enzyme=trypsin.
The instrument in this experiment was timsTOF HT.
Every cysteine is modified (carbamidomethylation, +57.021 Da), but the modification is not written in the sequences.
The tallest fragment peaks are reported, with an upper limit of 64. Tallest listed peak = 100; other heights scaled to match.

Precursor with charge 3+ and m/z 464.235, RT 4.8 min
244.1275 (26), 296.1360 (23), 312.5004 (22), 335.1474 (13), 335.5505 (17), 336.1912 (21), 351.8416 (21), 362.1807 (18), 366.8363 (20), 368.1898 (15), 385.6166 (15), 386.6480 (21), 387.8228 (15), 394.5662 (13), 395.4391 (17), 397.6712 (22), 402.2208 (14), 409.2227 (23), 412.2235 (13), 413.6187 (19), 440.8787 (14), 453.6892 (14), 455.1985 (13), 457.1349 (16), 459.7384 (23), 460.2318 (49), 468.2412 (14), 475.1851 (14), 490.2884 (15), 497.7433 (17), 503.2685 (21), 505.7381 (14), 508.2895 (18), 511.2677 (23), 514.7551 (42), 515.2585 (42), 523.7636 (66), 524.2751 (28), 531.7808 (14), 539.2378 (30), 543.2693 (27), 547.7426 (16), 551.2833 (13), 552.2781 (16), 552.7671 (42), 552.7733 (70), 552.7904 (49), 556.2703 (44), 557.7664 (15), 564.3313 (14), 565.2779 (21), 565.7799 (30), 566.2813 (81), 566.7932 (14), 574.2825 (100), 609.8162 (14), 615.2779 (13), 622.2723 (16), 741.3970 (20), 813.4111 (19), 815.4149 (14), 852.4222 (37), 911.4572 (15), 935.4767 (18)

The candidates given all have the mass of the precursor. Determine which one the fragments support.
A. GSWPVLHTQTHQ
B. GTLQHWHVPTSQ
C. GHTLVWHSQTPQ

Choose C, GHTLVWHSQTPQ.

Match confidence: 95%
Peak assignments: y2 244.1275, b3 296.1360, b4 409.2227, b8^2+ 459.7384, b5 508.2895, b9-H2O^2+ 514.7551, b9-NH3^2+ 515.2585, b9^2+ 523.7636, int. WHSQ 539.2378, b10-H2O^2+ 565.2779, b10-NH3^2+ 565.7799, b10^2+ 574.2825, b7-H2O 813.4111